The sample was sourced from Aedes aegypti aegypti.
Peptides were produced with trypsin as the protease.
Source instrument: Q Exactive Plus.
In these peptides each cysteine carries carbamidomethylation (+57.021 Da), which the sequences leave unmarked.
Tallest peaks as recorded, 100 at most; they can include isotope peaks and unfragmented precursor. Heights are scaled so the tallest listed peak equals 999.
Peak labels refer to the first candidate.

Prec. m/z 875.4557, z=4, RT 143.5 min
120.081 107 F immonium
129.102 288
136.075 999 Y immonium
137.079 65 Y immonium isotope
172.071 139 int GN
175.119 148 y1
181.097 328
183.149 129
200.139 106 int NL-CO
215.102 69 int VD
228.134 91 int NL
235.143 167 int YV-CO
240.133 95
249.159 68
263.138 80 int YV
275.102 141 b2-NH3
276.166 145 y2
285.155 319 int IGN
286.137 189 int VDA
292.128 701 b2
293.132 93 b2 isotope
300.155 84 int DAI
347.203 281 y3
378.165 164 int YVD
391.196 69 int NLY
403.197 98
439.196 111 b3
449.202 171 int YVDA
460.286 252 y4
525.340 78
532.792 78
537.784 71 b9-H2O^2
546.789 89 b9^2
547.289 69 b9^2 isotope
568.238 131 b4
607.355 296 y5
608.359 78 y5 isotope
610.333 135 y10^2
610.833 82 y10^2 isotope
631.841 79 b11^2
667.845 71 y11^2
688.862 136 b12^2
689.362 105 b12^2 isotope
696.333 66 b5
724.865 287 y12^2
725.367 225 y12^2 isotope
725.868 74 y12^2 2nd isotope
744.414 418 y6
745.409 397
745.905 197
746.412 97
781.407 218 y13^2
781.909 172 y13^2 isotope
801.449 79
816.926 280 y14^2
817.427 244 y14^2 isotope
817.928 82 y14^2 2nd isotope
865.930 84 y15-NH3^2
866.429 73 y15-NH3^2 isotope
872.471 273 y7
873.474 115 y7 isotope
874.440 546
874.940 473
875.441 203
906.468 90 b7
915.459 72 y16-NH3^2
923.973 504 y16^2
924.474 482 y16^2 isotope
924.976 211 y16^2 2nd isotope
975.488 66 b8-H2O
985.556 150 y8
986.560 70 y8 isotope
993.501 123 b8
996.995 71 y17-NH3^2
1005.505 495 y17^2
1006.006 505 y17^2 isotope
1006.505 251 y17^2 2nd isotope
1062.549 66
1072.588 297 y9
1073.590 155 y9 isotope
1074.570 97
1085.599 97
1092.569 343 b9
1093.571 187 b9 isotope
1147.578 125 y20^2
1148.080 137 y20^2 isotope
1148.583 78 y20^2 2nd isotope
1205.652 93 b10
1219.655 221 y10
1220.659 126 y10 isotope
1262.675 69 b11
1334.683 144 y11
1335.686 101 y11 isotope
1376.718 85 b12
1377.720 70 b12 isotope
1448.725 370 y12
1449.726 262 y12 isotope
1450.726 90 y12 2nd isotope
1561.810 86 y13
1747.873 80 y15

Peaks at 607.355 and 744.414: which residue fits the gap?
A difference of 137.059 is observed; it matches histidine (H), residue mass 137.059.

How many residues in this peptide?
Residue count: 30.

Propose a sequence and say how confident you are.
YQFEKPISVIGNLYVDAINDFSLQHFLATR
How sure: 0.99
Other candidates: none